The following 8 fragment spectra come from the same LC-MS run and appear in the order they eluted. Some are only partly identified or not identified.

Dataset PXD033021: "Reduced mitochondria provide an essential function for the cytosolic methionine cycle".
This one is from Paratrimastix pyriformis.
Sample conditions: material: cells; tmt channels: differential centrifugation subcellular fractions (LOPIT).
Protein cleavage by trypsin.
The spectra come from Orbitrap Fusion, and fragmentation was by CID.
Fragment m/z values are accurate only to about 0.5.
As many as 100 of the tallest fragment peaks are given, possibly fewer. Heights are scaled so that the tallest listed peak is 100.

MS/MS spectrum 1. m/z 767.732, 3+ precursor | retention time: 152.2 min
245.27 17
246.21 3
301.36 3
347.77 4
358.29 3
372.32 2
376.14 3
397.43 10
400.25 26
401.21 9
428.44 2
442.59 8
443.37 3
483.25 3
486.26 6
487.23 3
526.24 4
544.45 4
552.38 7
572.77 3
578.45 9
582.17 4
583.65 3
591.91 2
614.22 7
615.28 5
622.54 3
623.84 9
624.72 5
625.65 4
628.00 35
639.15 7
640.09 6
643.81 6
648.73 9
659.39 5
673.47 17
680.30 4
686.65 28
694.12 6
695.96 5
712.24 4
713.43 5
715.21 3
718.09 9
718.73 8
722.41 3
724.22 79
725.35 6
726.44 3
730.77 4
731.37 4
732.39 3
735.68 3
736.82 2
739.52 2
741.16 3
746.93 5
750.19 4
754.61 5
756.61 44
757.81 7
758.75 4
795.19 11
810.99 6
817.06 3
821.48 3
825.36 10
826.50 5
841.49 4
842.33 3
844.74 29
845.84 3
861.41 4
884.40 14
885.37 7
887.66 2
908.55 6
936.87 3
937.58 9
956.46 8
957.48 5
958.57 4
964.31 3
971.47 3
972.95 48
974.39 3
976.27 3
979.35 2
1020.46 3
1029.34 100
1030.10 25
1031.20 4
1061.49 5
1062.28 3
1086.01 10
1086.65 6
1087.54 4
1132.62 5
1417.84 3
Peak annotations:
y2 245.27
y3 358.29
a2 372.32
b2 400.25
b2 iso1 401.21
y5 486.26
y6 614.22
b9^2+ 623.84
b10^2+ 673.47
y7 713.43
b13^2+ 795.19
y9 841.49
b14^2+ 844.74
b6 884.40
b6 iso1 885.37
y10 956.46
y10 iso1 957.48
b7 971.47
b17^2+ 972.95
b18^2+ 1029.34
b19^2+ 1086.01
Sequence: [+229.1629]-AVPQC[+57.0215]VSDC[+57.0215]VDAGVQGAIIL
Conf.: highly likely
Backbone bonds with an ion: 12 of 19 | Protein match: Acetyl-CoA synthetase (PAPYR_1269, A0ABQ8UX06) | Taxon: Paratrimastix pyriformis

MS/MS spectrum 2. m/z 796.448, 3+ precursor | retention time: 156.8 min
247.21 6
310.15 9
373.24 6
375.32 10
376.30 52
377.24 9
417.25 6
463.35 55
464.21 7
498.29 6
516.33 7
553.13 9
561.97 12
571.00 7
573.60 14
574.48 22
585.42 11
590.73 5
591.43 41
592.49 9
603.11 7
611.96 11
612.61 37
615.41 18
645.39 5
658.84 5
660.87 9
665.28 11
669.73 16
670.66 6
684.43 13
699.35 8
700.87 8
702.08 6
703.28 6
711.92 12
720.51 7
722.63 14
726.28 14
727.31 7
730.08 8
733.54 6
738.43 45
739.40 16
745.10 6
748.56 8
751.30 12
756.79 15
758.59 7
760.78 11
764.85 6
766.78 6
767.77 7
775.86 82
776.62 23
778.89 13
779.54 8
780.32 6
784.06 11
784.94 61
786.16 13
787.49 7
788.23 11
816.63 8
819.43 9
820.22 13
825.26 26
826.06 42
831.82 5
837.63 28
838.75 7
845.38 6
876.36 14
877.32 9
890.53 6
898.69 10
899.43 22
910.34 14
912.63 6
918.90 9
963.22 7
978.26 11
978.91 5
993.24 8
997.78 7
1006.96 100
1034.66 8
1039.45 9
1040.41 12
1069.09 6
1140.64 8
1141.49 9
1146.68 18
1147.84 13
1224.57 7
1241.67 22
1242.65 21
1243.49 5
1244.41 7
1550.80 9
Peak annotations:
y1 376.30
y1 iso1 377.24
y2 463.35
y2 iso1 464.21
b8-18^2+ 561.97
b8^2+ 571.00
y3 591.43
y3 iso1 592.49
b9-18^2+ 612.61
y9-18^2+ 615.41
b10-18^2+ 660.87
b11^2+ 726.28
y4 738.43
y4 iso1 739.40
y11^2+ 756.79
b12^2+ 775.86
y12^2+ 784.94
b13-18^2+ 816.63
b5 819.43
y5 837.63
y5 iso1 838.75
b6 876.36
b6 iso1 877.32
y14^2+ or b14^2+ 899.43
b15^2+ 963.22
b16^2+ 1006.96
b7 1039.45
b8 1140.64
y8 1146.68
y8 iso1 1147.84
b9 1241.67
b9 iso1 1242.65
b12 1550.80
Sequence: [+229.1629]-VDFQ[+0.9840]VGYTTPLVVFQSK[+229.1629]
Conf.: highly likely
Backbone bonds with an ion: 11 of 16 | Protein match: Dolichyl-diphosphooligosaccharide--protein glycosyltransferase subunit 1 (PAPYR_1777, A0ABQ8UTC9) | Taxon: Paratrimastix pyriformis

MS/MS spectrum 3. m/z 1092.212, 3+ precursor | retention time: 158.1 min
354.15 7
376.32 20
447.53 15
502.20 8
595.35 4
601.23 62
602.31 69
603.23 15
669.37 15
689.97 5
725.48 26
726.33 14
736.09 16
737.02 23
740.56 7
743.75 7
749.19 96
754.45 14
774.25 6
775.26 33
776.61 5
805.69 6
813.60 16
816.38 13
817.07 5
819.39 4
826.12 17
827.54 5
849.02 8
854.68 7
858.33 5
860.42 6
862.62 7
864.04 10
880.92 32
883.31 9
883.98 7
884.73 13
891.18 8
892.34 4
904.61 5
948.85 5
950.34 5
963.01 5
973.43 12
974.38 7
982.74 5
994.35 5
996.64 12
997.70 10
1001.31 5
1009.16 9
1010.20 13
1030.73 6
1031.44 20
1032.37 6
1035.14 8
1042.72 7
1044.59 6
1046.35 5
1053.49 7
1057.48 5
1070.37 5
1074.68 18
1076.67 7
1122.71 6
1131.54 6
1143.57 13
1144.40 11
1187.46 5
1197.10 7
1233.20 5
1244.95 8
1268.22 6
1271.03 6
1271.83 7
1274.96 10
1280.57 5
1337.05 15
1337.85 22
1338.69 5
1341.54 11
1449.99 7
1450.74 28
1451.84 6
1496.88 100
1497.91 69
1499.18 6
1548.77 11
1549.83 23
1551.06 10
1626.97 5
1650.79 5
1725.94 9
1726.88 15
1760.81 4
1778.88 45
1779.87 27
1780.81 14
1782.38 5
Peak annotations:
y1 376.32
y2 447.53
b4 602.31
b4 iso1 603.23
b10^2+ 669.37
y11^2+ 749.19
y4 754.45
b12^2+ 775.26
b13-18^2+ 817.07
b13^2+ 826.12
b14-18^2+ 880.92
y6 996.64
y6 iso1 997.70
b17^2+ 1031.44
y7 1143.57
y7 iso1 1144.40
y9 1271.83
y21^2+ 1337.05
b22^2+ 1341.54
b11 1450.74
b11 iso1 1451.84
y11 1496.88
y11 iso1 1497.91
b12 1549.83
b13 1650.79
y13 1725.94
b14 1778.88
b14 iso1 1779.87
Sequence: [+229.1629]-SQ[+0.9840]GVPC[+57.0215]DTFDLVTQPQGAFLEC[+57.0215]FAK[+229.1629]
Conf.: about even
Next best: [+229.1629]-SQGVPC[+57.0215]DTFDLVTQ[+0.9840]PQGAFLEC[+57.0215]FAK[+229.1629] (less likely)

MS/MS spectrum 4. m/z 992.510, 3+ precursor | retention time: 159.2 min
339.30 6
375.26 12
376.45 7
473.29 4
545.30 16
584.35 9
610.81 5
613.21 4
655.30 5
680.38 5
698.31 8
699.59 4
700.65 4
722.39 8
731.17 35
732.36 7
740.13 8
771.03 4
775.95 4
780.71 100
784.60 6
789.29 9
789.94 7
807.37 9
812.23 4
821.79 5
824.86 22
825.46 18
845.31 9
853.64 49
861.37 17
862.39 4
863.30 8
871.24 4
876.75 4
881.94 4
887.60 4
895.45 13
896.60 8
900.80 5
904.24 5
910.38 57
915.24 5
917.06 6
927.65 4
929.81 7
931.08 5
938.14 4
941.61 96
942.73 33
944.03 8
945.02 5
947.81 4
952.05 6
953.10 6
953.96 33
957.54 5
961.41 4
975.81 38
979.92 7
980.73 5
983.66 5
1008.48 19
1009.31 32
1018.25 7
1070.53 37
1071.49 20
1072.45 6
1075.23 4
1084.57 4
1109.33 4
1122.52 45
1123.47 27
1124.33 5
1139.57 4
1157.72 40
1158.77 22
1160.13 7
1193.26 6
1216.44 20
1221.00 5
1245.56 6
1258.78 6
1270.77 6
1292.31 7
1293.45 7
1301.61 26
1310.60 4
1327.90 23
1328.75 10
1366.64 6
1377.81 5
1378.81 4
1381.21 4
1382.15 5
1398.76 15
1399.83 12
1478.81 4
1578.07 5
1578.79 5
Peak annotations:
y3 375.26
y5 545.30
b4-17 584.35
b13-18^2+ 780.71
b13^2+ 789.29
b14^2+ 824.86
b15^2+ 853.64
b6 861.37
b6 iso1 862.39
b16^2+ 910.38
y18^2+ 927.65
y8 941.61
y8 iso1 942.73
b17^2+ 953.96
b7 1008.48
b18-18^2+ 1009.31
y9 1070.53
y9 iso1 1071.49
b8 1122.52
b8 iso1 1123.47
y10-18 1139.57
y10 1157.72
y10 iso1 1158.77
b21^2+ 1216.44
y11 1270.77
b23^2+ 1301.61
y13 1398.76
y13 iso1 1399.83
b12 1478.81
Sequence: [+229.1629]-NGAEM[+15.9949]IFNPSATVAGLSEPLWGIEAR
Conf.: almost certain
Backbone bonds with an ion: 12 of 25 | Protein match: Beta-alanine synthase (PAPYR_7641, A0ABQ8UCJ0) | Taxon: Paratrimastix pyriformis

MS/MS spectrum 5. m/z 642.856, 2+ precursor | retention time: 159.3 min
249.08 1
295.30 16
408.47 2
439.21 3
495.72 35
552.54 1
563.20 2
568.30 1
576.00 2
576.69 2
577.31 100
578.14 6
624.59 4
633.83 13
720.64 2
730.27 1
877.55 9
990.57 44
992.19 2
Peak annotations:
y2 295.30
y3 408.47
p-18^2+ 633.83
b6 877.55
b7 990.57
Sequence: [+229.1629]-NVADTFLYL
Conf.: highly likely
Backbone bonds with an ion: 2 of 8 | Protein match: Ras-related protein Rab-21 (PAPYR_3603, A0ABQ8UM07) | Taxon: Paratrimastix pyriformis

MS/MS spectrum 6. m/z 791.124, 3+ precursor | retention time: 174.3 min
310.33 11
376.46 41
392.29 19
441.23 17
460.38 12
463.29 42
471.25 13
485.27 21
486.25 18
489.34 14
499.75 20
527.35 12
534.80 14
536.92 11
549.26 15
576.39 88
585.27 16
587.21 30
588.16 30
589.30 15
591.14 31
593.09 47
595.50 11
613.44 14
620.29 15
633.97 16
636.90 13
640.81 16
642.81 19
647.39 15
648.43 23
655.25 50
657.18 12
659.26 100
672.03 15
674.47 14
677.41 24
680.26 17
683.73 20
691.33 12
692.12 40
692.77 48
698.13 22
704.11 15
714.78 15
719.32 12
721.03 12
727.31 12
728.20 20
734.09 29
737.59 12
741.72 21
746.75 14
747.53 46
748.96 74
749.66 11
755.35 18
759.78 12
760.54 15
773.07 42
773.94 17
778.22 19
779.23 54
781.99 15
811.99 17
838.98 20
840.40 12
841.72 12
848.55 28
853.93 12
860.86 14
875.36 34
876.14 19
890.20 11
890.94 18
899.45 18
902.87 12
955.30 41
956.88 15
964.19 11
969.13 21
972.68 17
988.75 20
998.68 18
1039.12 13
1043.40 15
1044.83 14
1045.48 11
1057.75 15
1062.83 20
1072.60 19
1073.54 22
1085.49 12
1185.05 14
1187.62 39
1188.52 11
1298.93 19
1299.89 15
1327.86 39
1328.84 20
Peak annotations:
y2 463.29
y3 576.39
y9^2+ 593.09
b10^2+ 642.81
y4 691.33
b11^2+ 692.77
b12^2+ 748.96
y6 875.36
b16^2+ 955.30
b17^2+ 998.68
b8 1072.60
b9 1187.62
b9 iso1 1188.52
Sequence: [+229.1629]-GLLDVLMTDPVLSPDISK[+229.1629]
Conf.: almost certain
Backbone bonds with an ion: 9 of 17 | Protein match: Separase (PAPYR_9945, A0ABQ8UCN3) | Taxon: Paratrimastix pyriformis

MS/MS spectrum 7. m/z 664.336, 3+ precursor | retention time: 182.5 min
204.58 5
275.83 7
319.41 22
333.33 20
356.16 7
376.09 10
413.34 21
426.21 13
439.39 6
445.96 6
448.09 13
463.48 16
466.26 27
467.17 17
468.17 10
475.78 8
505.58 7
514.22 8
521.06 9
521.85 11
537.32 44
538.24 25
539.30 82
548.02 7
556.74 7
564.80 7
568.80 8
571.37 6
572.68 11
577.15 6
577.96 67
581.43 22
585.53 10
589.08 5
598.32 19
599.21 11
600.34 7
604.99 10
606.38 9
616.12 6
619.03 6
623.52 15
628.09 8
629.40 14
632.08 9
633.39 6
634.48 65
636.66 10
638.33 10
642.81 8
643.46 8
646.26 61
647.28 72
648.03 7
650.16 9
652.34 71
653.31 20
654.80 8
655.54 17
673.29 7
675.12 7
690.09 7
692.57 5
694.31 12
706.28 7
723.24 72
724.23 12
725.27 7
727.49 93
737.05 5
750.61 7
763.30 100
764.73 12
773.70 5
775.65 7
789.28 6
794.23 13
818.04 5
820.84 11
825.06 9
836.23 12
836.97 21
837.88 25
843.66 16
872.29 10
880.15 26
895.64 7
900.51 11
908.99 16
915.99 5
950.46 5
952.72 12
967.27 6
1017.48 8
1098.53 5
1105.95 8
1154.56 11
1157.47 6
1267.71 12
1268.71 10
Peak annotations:
y3 319.41
y4 466.26
y5 537.32
b8-18^2+ 568.80
b8^2+ 577.96
b9^2+ 634.48
y6-17 706.28
y6 723.24
y6 iso1 724.23
b10^2+ 727.49
b11^2+ 763.30
b13^2+ 880.15
b8 1154.56
b9 1267.71
b9 iso1 1268.71
Sequence: [+229.1629]-EDFGFTDILWAFSGR picked at isotope +1
Conf.: highly likely
Backbone bonds with an ion: 6 of 14 | Protein match: DNA primase (PAPYR_3959, A0ABQ8UPD4) | Taxon: Paratrimastix pyriformis

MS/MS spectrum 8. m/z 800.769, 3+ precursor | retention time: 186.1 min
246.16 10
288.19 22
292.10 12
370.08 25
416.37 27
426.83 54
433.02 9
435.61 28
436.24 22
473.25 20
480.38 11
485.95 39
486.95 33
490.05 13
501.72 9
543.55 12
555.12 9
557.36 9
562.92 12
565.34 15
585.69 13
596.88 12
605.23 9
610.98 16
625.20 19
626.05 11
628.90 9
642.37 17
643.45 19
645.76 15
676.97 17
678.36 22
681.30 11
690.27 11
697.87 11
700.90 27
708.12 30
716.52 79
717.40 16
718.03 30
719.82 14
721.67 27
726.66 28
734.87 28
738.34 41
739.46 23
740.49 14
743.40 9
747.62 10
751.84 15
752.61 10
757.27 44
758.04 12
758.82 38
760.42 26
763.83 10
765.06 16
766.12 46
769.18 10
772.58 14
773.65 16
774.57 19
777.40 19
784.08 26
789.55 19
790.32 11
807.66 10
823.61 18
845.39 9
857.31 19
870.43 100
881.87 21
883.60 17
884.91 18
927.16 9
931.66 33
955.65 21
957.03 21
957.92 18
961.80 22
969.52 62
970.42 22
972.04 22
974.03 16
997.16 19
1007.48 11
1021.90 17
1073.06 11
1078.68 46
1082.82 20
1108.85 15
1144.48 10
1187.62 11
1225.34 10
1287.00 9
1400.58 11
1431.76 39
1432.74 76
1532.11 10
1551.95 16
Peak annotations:
y2 246.16
y4 416.37
y5 473.25
b4 557.36
b10^2+ 628.90
y12^2+ 716.52
b6 757.27
y13^2+ 766.12
b7 870.43
b8 969.52
b8 iso1 970.42
y10 1144.48
y12 1431.76
Sequence: [+229.1629]-AQGAISLVPW[+3.9949]FFETFGGIAR
Conf.: highly likely
Backbone bonds with an ion: 8 of 19 | Protein match: Uncharacterized protein (PAPYR_7940, A0ABQ8UBR1) | Taxon: Paratrimastix pyriformis